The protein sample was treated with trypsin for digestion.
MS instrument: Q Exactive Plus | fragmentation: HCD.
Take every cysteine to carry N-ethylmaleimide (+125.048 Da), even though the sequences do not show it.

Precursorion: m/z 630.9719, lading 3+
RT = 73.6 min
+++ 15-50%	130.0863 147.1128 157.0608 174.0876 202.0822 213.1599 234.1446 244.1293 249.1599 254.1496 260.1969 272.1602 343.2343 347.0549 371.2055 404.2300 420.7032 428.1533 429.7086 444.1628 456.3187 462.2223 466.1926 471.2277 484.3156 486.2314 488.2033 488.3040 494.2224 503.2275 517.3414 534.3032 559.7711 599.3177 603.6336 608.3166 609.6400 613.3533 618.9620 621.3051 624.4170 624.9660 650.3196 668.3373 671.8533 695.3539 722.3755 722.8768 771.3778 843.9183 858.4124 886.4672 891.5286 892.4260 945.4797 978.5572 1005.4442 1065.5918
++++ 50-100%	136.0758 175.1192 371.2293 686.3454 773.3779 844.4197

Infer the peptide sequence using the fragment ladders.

The precursor is at m/z 630.9719, its charge is 3+, and its neutral mass is 1889.894 Da.

From the C-terminus, the y series, with water plus one proton (19.018) as its origin:
y1 147.1128: +128.0950 = K
y2 234.1446: +87.0318 = S
y3 371.2055: +137.0609 = H
y4 486.2314: +115.0259 = D
y5 599.3177: +113.0863 = L/I
y6 686.3454: +87.0277 = S
y7 773.3779: +87.0325 = S
y8 886.4672: +113.0893 = L/I
Remaining mass between the last y ion and MH+: 1004.43 = a gap of unknown composition

b-ion series, N-terminus onward, starting at 1.007 (a proton):
b2 244.1293: +243.1220 = perhaps D + K, or R + S (order unknown)
b(n) 608.3166: +364.1873 = a gap of unknown composition
b(n) 771.3778: +163.0612 = Y
b(n) 858.4124: +87.0346 = S
b(n) 1005.4442: +147.0318 = M(+15.99)

Combined: [243.1220][364.1873]YSM[+15.9949]LSSLDHSK. These steps give only the mass of each gap. Leu and Ile weigh the same, so both are written L.

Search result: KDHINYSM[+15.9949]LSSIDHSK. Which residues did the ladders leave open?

KD weighs 243.122, for the gap of 243.1220.
HIN weighs 364.186, for the gap of 364.1873.
The peptide's calculated mass is 1889.894 Da.

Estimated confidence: 0.99
Assigned peaks: 130.0863 y1-17 | 136.0758 Y immonium | 147.1128 y1 | 234.1446 y2 | 244.1293 b2 | 371.2055 y3 | 420.7032 b7-18^2 | 429.7086 b7^2 | 486.2314 y4 | 494.2224 b8-18^2 | 503.2275 b8^2 | 559.7711 b9^2 | 599.3177 y5 | 608.3166 b5 | 609.6400 precursor-64^3 | 624.9660 precursor-18^3 | 668.3373 y6-18 | 686.3454 y6 | 771.3778 b6 | 773.3779 y7 | 858.4124 b7 | 886.4672 y8 | 1005.4442 b8